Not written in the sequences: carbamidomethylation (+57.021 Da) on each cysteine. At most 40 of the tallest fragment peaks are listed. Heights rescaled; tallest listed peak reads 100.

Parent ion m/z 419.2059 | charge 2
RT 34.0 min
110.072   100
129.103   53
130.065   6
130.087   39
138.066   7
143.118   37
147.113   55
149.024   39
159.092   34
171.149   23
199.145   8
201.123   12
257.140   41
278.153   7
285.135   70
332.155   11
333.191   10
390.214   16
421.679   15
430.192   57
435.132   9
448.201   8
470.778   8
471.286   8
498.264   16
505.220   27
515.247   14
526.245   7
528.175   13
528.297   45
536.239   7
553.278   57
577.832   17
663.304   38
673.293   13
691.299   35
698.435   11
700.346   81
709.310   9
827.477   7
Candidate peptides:
1) HFYGWK 0.98
PTMs: none
Formula: C43H52N10O8
Calculated monoisotopic mass: 836.3970 Da
Matched intensity: 69%
Protein match: Ribonucleoside-diphosphate reductase large subunit (RRM1, P23921)
Protein positions: 724-729
Organism: Homo sapiens
Measured neutral mass: 836.397 Da
Order taken from the database: none
Fragment annotation:
110.072,immonium H
129.103,y1-H2O
130.087,y1-NH3
147.113,y1
159.092,immonium W
257.140,a2
285.135,b2
333.191,y2
390.214,y3
430.192,b3-H2O
448.201,b3
505.220,b4
553.278,y4
663.304,a5
673.293,b5-H2O
691.299,b5
700.346,y5

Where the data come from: The material is from Homo sapiens. The spectra were recorded with HCD fragmentation.